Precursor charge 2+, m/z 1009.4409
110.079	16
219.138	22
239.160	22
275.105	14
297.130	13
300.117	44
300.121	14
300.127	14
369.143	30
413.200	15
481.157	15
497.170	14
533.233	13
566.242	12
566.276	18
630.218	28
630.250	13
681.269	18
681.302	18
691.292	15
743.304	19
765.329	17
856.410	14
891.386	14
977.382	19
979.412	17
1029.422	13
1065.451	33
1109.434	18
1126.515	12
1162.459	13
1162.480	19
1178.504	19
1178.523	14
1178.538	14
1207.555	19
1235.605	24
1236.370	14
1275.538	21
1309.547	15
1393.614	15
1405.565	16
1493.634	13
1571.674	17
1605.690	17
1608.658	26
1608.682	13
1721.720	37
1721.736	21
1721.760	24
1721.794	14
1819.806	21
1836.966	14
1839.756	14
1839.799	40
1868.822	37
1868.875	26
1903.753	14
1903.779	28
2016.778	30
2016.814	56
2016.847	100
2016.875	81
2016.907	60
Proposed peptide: LPSDSQDLGQHGLEEDFM [90%]
PTMs: none
Elemental formula: C85H128N22O33S
Order not shown by the fragments: L1-D4, S5-L8, G9-H11, G12-D16
Ion assignments:
mz,ion
1868.822,b17
1721.760,b16
1162.480,y10
1605.690,y14
413.200,b4
856.410,b8
1178.538,b11
297.130,y2

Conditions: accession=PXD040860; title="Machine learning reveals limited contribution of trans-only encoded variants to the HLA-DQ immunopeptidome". organism=Homo sapiens. Conditions of this sample: run type: fraction series; strain: IHW09084; material: HLA-homozygous B lymphoblastoid cells; medium: RPMI with 15% fetal bovine serum and sodium pyruvate; extract: HLA-DQ-bound peptides (SPVL3 antibody affinity eluate); fraction: RP-HPLC fraction 23. These are peptides measured without any protease digest. Instrument used: TripleTOF 5600.